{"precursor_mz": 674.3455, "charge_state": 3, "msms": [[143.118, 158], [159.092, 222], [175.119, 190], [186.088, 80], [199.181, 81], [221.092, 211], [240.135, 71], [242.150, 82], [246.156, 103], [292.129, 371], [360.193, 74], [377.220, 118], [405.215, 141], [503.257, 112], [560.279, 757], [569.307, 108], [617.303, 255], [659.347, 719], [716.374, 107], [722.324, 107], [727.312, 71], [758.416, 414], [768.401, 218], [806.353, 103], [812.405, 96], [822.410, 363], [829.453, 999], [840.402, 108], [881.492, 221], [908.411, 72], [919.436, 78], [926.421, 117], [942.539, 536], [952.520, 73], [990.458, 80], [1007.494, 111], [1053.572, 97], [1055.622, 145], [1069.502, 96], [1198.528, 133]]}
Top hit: ADFQHQLQTALAQHLGDK 0.90
Mods: none
Formula: C88H137N27O28
Monoisotopic mass: 2020.0126 Da
Precursor error: +1.0 ppm
Backbone bonds with an ion: 7 of 17
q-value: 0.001
Protein match: NAD-specific glutamate dehydrogenase (gdhB, Q9HZE0)
Location: 10-27
Stretches of unproven order: A1-Q6, A12-Q13, H14-K18
Matched peaks:
| m/z | ion |
|---|---|
| 569.307 | y5 |
| 727.312 | b6 |
| 768.401 | y7 |
| 812.405 | a7 |
| 840.402 | b7 |
| 881.492 | y8 |
| 952.520 | y9 |
| 1053.572 | y10 |
| 1069.502 | b9 |

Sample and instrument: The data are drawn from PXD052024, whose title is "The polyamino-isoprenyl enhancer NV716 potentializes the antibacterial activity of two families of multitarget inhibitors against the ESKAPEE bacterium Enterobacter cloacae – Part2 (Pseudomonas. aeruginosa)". The material is from Pseudomonas aeruginosa BWHPSA046. Proteolysis was carried out with trypsin. The instrument used was Q Exactive Plus. Note that fragments of known charge are reported as if singly charged.